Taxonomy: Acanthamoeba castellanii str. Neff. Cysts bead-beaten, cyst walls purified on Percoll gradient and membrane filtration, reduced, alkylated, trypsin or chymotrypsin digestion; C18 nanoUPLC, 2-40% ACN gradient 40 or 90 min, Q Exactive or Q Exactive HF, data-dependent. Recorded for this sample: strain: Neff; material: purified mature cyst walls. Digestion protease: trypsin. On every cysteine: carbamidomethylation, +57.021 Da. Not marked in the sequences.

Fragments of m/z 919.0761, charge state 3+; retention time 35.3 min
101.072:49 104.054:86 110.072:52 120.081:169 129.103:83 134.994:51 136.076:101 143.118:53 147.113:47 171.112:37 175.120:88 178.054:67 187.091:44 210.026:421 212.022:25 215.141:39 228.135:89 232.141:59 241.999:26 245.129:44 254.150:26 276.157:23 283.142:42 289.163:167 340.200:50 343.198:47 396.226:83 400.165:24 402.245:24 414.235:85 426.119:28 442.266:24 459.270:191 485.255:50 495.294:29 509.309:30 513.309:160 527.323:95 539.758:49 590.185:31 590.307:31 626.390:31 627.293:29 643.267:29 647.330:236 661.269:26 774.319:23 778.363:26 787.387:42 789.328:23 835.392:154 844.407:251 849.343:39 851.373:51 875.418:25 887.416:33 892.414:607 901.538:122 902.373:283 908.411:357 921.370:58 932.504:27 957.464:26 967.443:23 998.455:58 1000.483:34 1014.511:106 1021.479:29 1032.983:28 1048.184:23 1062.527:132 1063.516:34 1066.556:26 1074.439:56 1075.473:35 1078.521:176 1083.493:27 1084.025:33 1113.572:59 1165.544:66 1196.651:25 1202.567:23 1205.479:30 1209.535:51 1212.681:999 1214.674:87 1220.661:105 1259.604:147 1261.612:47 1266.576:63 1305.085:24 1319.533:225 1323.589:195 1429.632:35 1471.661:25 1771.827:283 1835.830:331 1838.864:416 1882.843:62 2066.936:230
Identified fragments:
* 175.120 = y1 +R
* 232.141 = y2 +G
* 289.163 = y3 +G
* 402.245 = y4 +L
* 459.270 = y5 +G
* 590.307 = y6 +M
* 647.330 = y7 +G
* 778.363 = y8 +M
* 835.392 = y9 +G
* 892.414 = y10 +G
* 1062.527 = y12 +GL
* 1209.535 = y13 +M[+15.9949]
* 1266.576 = y14 +G
* 1323.589 = y15 +G
* 1835.830 = y21
* 171.112 = b2 +GL
* 228.135 = b3 +G
* 661.269 = b8
* 849.343 = b10 +GM
* 1074.439 = b13 +APG
* 1205.479 = b14 +M
* 1319.533 = b16 +GG
* 1259.604 = y15-CH4SO
* 643.267 = b8-H2O
* 902.373 = b11-H2O
* 143.118 = a2
* 400.165 = internal-PGMGG
* 104.054 = immonium M
Best match: GLGMGGGMGMAPGMGGIGGM[+15.9949]GLGGMGMGLGGR
Confidence in the match: tentative
Other contenders: GLGMGGGMGMAPGMGGIGGMGLGGM[+15.9949]GMGLGGR (speculative)
These differ only in where the modification sits.
Protein's organism: Acanthamoeba castellanii
Observed mass: 2754.206 Da